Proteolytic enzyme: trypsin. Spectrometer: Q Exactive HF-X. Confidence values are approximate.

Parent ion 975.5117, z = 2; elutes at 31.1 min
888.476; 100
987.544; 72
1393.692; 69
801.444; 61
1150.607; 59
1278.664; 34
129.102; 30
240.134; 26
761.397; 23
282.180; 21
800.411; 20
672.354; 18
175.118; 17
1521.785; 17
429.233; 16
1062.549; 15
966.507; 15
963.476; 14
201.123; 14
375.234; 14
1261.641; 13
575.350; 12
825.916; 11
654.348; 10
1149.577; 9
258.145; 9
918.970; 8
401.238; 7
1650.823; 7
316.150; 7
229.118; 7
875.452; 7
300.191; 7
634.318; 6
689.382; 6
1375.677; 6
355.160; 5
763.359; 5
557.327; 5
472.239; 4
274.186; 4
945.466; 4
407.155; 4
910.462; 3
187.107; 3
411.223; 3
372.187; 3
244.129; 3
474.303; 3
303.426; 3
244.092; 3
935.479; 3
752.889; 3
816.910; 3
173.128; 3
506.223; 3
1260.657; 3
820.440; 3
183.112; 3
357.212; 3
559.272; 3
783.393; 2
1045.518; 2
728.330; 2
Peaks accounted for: y1 +R 175.12, y2 +V 274.19, y3 +T 375.23, y4 +V 474.30, y5 +T 575.35, y7 +PE 801.44, y8 +S 888.48, y9 +V 987.54, y10 +Y 1150.61, y11 +Q 1278.66, y12 +D 1393.69, y13 +K 1521.79, y13(2+) 761.40, y14 +E 1650.82, y14(2+) 825.92, y15(2+) +V 875.45, y16(2+) +S 918.97, b2 +LS 201.12, b3 +V 300.19, b4 +E 429.23, b5 +K 557.33, b6 +D 672.35, b7 +Q 800.41, b8 +Y 963.48, b9 +V 1062.55, b10 +S 1149.58, b12 +PE 1375.68, y11-18 1260.66, y11-17 1261.64, y13-17(2+) 752.89, y14-18(2+) 816.91, y16-17(2+) 910.46, b2-18 183.11, b3-18 282.18, b4-18 411.22, b6-18 654.35, b7-17 783.39, b8-18 945.47, b9-17 1045.52, a2 173.13, a4 401.24, a8 935.48, p-18(2+) 966.51, internal SV 187.11, internal VE 229.12, internal EK-18 240.13, internal DQ 244.09, internal KD 244.13, internal EK 258.15, internal SVE 316.15, internal VEK 357.21, internal KDQ 372.19, internal DQY 407.16, internal VEKD 472.24, internal DQYV 506.22
Candidate: LSVEKDQYVSPETVTVR
P(correct): 0.99
Not ruled out: none close
Calculated monoisotopic mass: 1949.0106 Da
Error: -0.9 ppm
Matched intensity: 93%
Backbone bonds with an ion: 15 of 16
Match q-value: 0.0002
Measured neutral mass: 1949.009 Da
Order not shown by the fragments: P11-E12